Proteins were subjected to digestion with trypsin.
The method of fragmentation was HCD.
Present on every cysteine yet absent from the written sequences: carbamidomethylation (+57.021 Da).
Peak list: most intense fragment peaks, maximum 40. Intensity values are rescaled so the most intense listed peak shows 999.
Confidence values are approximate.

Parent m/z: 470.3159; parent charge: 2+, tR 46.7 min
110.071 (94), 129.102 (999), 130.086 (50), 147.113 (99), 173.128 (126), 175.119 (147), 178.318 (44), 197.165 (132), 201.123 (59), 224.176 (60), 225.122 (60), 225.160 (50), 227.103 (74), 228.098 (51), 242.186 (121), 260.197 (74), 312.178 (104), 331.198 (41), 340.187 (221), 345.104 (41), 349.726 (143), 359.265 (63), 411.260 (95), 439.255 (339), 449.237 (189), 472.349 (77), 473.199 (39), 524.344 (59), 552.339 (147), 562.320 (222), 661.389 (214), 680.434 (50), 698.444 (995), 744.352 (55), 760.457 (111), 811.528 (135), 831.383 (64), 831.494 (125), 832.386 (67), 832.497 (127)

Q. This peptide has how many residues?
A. Number of residues: 8.

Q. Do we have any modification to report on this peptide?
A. No modifications to list.

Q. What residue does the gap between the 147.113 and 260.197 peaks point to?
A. The peaks are 113.084 apart, matching leucine or isoleucine (L/I) with residue mass 113.084.

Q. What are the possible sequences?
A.
1) KLPELVIK - 0.99

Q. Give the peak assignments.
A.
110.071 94 n/a
129.102 999 y1-H2O
130.086 50 y1-NH3
147.113 99 y1
173.128 126 n/a
175.119 147 n/a
178.318 44 n/a
197.165 132 n/a
201.123 59 n/a
224.176 60 b2-H2O
225.122 60 n/a
225.160 50 b2-NH3
227.103 74 n/a
228.098 51 n/a
242.186 121 b2
260.197 74 y2
312.178 104 n/a
331.198 41 n/a
340.187 221 internal LPE
345.104 41 n/a
349.726 143 y6++
359.265 63 y3
411.260 95 n/a
439.255 339 internal PELV
449.237 189 n/a
472.349 77 y4
473.199 39 n/a
524.344 59 n/a
552.339 147 internal PELVI
562.320 222 n/a
661.389 214 n/a
680.434 50 b6
698.444 995 y6
744.352 55 n/a
760.457 111 n/a
811.528 135 y7
831.383 64 n/a
831.494 125 n/a
832.386 67 n/a
832.497 127 n/a
Looks chimeric with: LSSALKDNDVAVVLHHR (4+), giving 175.119 (y1), 201.123 (b2), 312.178 (y2), 449.237 (y3), 562.320 (y4), 661.389 (y5), 760.457 (y6), 831.494 (y7)